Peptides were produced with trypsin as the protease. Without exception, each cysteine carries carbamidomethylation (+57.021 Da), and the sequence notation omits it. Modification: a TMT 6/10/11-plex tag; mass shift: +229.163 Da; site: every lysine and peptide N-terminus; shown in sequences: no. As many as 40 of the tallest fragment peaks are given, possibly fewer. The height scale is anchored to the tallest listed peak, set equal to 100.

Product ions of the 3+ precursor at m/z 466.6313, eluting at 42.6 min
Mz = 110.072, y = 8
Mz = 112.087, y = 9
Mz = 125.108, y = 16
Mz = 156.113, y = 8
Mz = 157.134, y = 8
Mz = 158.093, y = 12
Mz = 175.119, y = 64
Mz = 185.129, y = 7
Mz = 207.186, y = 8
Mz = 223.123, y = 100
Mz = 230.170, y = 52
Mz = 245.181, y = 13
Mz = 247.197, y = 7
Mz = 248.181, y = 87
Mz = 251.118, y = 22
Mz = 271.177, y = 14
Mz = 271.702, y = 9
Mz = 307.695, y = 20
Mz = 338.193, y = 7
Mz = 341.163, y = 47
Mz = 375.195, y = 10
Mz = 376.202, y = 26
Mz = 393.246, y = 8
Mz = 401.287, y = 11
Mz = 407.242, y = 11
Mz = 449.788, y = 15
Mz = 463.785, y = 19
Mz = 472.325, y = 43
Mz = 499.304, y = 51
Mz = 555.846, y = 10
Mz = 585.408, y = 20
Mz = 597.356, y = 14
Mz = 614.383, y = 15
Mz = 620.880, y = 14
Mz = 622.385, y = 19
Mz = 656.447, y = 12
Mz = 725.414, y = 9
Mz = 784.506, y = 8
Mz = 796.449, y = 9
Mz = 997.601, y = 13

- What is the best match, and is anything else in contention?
  LRDQAIAIIR
Assignment confidence: 99%
Also possible: nothing close

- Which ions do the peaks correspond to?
  112.09 [immonium R-NH3]; 157.13 [internal-AI-CO]; 158.09 [y1-NH3]; 175.12 [y1]; 185.13 [internal-AI]; 230.17 [cleaved tag]; 271.18 [y2-NH3]; 307.70 [b3 2+]; 401.29 [y3]; 407.24 [b5 2+]; 463.79 [b6 2+]; 472.33 [y4]; 499.30 [b7 2+]; 555.85 [b8 2+]; 585.41 [y5]; 597.36 [b3-NH3]; 614.38 [b3]; 656.45 [y6]; 725.41 [b4-NH3]; 784.51 [y7]; 796.45 [b5-NH3]; 997.60 [b7]

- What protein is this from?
  Carbamoyl phosphate synthase large chain (carB, Q31QC6), residues 265 to 274.

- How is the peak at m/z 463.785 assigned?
  m/z 463.785 corresponds to b6 2+, i.e. the first 6 residues (LRDQAI), charge 2+.

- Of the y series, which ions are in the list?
  y1, y3, y4, y5, y6 and y7.

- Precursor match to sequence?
  Compared with the calculated m/z (466.6312), the error amounts to +0.2 ppm.